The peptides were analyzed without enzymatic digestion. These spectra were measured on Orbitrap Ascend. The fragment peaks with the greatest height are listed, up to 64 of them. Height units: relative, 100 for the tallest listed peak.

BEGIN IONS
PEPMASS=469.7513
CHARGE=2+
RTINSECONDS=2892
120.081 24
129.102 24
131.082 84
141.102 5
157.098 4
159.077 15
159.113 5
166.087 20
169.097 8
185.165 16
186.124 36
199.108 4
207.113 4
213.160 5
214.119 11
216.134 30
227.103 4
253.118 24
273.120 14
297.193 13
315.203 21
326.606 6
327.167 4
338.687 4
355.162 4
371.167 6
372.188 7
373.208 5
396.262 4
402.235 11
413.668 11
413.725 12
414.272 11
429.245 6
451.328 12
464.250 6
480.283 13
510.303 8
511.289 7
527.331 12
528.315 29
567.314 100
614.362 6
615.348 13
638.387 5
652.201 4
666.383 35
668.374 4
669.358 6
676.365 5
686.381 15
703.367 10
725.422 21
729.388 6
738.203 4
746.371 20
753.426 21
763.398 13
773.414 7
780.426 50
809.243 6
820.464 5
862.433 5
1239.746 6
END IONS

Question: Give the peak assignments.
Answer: {"120.081": "immonium F", "131.082": "a2", "159.077": "b2", "166.087": "y1", "186.124": "int. NV-28", "214.119": "int. NV", "216.134": "int. SK", "253.118": "y2", "273.120": "b3", "297.193": "int. VSK-18", "315.203": "int. VSK", "355.162": "b4-17", "372.188": "b4", "402.235": "int. SKVS", "414.272": "int. VSKV", "429.245": "int. NVSK", "480.283": "y4", "567.314": "y5", "666.383": "y6", "668.374": "b7-18", "669.358": "b7-17", "686.381": "b7", "763.398": "y7-17", "773.414": "b8", "780.426": "y7"}

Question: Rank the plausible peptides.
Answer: SANVSKVSF (0.99)